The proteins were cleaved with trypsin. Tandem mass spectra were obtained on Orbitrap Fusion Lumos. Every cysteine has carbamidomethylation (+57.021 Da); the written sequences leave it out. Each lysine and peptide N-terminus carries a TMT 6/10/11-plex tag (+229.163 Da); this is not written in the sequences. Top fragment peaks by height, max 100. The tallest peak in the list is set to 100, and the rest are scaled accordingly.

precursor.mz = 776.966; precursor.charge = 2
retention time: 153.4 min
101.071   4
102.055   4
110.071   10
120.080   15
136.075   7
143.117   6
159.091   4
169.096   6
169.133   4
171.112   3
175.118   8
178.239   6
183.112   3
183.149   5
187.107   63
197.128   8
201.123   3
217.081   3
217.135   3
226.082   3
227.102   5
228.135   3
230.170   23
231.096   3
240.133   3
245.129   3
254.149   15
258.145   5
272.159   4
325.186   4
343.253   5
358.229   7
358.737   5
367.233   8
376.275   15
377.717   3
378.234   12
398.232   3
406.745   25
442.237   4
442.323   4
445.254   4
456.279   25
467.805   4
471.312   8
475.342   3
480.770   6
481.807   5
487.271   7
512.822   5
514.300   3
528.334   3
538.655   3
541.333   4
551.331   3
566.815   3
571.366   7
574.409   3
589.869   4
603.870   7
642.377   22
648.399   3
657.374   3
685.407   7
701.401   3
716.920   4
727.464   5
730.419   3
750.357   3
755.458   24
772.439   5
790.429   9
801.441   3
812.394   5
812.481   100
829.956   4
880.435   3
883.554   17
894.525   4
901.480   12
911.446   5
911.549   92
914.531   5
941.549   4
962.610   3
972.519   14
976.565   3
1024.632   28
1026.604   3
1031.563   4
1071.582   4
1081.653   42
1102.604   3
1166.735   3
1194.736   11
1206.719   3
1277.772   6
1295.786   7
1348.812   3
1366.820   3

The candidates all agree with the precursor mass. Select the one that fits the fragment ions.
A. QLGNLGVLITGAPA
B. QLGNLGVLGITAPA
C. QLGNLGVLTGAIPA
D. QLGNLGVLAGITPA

Answer: B
How many b and y ions match? 12 for A, 14 for B, 10 for C and 10 for D.

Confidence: firm
Fragment annotation:
y(2) +PA	187.107
y(3) +A	258.145
b(1) +Q	358.229
b(2) +L	471.312
b(3) +G	528.334
b(4) +N	642.377
b(5) +L	755.458
b(6) +G	812.481
b(7) +V	911.549
b(8) +L	1024.632
b(9) +G	1081.653
b(10) +I	1194.736
b(11) +T	1295.786
b(12) +A	1366.820
y(2)-18	169.096
y(3)-18	240.133
b(7)-17	894.525
b(11)-18	1277.772
b(12)-18	1348.812
a(5)	727.464
a(7)	883.554
internal LG-28	143.117
internal LG	171.112
internal NL	228.135
internal GIT-18	254.149
internal GIT	272.159
Q immonium	101.071
tag ion	230.170